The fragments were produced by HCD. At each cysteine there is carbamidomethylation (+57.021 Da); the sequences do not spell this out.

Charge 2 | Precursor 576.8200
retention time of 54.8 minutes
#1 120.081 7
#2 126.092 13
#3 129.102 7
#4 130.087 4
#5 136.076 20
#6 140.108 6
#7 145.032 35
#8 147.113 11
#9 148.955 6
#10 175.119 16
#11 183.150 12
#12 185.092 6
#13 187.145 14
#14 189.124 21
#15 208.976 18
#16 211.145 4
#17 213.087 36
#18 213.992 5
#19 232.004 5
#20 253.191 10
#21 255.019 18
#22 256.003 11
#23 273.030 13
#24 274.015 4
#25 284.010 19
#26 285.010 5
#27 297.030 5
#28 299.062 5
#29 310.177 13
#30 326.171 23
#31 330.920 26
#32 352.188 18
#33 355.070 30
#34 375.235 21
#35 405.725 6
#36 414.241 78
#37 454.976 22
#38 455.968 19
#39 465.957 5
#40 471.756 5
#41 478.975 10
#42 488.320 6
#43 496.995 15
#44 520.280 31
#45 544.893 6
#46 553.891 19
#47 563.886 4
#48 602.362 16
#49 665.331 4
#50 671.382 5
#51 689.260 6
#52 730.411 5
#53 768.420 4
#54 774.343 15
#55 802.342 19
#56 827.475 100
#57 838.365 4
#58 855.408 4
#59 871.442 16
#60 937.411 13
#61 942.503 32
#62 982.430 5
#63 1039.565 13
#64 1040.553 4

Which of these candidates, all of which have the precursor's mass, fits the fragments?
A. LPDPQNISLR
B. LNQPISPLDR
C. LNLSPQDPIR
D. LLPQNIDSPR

A = LPDPQNISLR. Matched b and y fragment ions: 12 for A, 3 for B, 3 for C and 3 for D.

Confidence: very high
What each peak is: y1 175.119, a2 183.150, b2 211.145, b3 326.171, y3 375.235, y7-17^2 405.725, y7^2 414.241, y8^2 471.756, y4 488.320, y9^2 520.280, y5 602.362, b6 665.331, y7 827.475, y8 942.503